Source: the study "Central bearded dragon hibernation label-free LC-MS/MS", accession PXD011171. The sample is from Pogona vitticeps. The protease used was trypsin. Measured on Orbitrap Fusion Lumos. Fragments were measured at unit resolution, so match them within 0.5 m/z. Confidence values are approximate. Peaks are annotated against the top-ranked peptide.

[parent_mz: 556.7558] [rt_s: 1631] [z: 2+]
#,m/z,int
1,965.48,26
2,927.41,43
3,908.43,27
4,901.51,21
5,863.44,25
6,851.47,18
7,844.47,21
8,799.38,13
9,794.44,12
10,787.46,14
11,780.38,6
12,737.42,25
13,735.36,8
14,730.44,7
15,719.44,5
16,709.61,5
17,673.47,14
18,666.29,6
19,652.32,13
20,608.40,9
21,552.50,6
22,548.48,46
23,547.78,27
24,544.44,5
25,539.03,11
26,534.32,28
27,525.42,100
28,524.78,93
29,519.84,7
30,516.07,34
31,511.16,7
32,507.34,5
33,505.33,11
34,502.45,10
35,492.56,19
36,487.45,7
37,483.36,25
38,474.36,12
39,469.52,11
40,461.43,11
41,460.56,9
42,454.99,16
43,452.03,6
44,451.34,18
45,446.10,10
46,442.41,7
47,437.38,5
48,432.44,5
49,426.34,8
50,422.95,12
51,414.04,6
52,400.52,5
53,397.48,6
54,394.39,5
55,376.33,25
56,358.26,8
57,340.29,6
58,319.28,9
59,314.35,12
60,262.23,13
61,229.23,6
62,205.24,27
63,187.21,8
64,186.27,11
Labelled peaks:
| m/z | ion |
|---|---|
| 262.23 | y2 |
| 319.28 | y3 |
| 358.26 | y4-18 |
| 376.33 | y4 |
| 487.45 | y5-18 |
| 505.33 | y5 |
| 547.78 | precursor-18^2 |
| 608.40 | b5 |
| 719.44 | b6-18 |
| 737.42 | b6 |
| 794.44 | b7 |
| 851.47 | b8 |
Sequences that fit:
* (ac)-M(ox)ASFIEGGSR [95%]
PTMs: acetylation on the N-terminus and oxidation on M1; Intensity explained: 16%; Bond coverage: 4 of 9; Protein: Vesicle-associated membrane protein 8 isoform X1 (VAMP8, A0ABM5EPW1); Protein positions: 1-10